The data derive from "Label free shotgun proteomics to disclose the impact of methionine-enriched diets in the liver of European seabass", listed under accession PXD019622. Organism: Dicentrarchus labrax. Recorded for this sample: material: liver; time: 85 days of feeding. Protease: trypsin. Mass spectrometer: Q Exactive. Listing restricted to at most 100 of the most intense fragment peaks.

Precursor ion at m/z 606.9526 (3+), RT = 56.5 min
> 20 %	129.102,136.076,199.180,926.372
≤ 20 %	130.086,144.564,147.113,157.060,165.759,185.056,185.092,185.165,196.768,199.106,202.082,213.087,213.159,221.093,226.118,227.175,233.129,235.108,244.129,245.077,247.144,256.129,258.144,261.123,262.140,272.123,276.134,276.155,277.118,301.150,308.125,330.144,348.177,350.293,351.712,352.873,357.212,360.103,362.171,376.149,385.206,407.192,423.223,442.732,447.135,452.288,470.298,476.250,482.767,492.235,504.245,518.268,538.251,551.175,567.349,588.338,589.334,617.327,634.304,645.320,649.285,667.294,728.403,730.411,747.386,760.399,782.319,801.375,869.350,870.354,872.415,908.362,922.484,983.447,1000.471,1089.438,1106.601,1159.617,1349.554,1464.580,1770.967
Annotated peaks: y1 147.113; y2 276.155; y3 423.223; y4 538.251; y5 667.294; y6 782.319; y7 869.350; y8 926.372; y9 1089.438; y11 1349.554; y12 1464.580; b2 227.175; b4 470.298; b5 567.349; b6 730.411; y1-H2O 129.102; y1-NH3 130.086; y2-H2O 258.144; y5-H2O 649.285; y8-H2O 908.362; b4-H2O 452.288; a2 199.180; internal DP-CO 185.092; internal DP 213.087; internal YG 221.093; internal PY-CO 233.129; internal KD 244.129; internal DE 245.077; internal PY 261.123; internal FE 277.118; internal YGS 308.125; internal IKD 357.212; internal DED 360.103; internal DPY 376.149; internal SDED 447.135; internal KDPY 504.245; immonium Y 136.076; y7 13C 870.354
Best candidate: IIKDPYYGSDEDFEK - near certain
Modifications: none; Chemical formula: C83H119N17O29; Theoretical neutral mass: 1817.8360 Da; Error: +0.0 ppm; Explained intensity: 68%; Cleavages seen: 13 of 14; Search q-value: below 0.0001; From protein: Low molecular weight phosphotyrosine protein phosphatase (acp1, A0A8C4GS13); Location: 165-179; Organism: Dicentrarchus labrax; Observed mass: 1817.836 Da